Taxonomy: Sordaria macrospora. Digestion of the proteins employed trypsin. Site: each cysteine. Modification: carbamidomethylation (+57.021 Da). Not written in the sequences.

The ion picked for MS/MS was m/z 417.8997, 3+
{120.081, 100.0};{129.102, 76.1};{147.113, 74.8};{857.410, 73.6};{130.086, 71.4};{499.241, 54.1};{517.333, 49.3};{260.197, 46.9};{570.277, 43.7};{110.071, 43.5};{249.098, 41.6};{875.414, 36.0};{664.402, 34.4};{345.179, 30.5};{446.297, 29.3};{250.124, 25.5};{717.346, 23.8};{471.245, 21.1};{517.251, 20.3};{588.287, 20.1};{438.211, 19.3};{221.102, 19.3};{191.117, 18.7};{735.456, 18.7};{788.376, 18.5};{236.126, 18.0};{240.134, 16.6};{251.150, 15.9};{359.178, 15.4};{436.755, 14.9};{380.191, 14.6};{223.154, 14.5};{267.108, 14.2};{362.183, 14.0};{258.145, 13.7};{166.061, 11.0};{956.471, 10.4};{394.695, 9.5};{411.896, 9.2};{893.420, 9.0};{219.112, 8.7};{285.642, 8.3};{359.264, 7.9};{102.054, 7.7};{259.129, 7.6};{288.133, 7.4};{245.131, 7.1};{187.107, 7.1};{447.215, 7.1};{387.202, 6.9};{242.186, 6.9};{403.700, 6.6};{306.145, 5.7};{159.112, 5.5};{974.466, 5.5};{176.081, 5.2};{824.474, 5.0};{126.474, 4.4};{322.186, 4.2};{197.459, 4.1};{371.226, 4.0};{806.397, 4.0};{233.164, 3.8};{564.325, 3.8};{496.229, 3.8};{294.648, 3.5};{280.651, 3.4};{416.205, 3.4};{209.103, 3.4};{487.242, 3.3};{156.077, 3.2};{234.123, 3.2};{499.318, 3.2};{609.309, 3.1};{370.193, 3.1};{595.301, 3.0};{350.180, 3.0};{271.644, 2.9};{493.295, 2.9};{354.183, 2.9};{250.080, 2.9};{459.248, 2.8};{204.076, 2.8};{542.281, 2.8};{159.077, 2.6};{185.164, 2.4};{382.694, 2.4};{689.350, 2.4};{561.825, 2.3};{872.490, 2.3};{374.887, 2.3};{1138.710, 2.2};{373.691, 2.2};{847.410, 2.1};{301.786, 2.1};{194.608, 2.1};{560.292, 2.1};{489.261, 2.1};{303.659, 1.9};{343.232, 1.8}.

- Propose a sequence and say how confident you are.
  EHIHAFASVLK
ID confidence: 99%
Runners-up: none

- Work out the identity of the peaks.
  102.054: a1
110.071: H immonium
120.081: F immonium
129.102: y1-H2O
130.086: y1-NH3
147.113: y1
159.077: internal AS
159.112: internal SV-CO
187.107: internal SV
191.117: internal AF-CO
209.103: internal HA
219.112: internal AF
223.154: internal HI-CO
240.134: internal ASV-H2O
242.186: y2-H2O
249.098: b2-H2O
250.124: b4-H2O 2+
251.150: internal HI
258.145: internal ASV
259.129: b4 2+
260.197: y2
267.108: b2
285.642: b5-H2O 2+
288.133: internal FAS-H2O
294.648: b5 2+
306.145: internal FAS
322.186: internal IHA
359.178: b6-H2O 2+
359.264: y3
362.183: b3-H2O
371.226: internal ASVL
374.887: y10 3+
380.191: b3
394.695: b7-H2O 2+
403.700: b7 2+
411.896: precursor-H2O 3+
436.755: y8 2+
438.211: b8-H2O 2+
446.297: y4
447.215: b8 2+
459.248: internal HIHA
493.295: y9 2+
499.241: b4-H2O
499.318: y5-H2O
517.251: b4
517.333: y5
560.292: a5
561.825: y10 2+
570.277: b5-H2O
588.287: b5
664.402: y6
717.346: b6-H2O
788.376: b7-H2O
806.397: b7
872.490: y8
875.414: b8-H2O
893.420: b8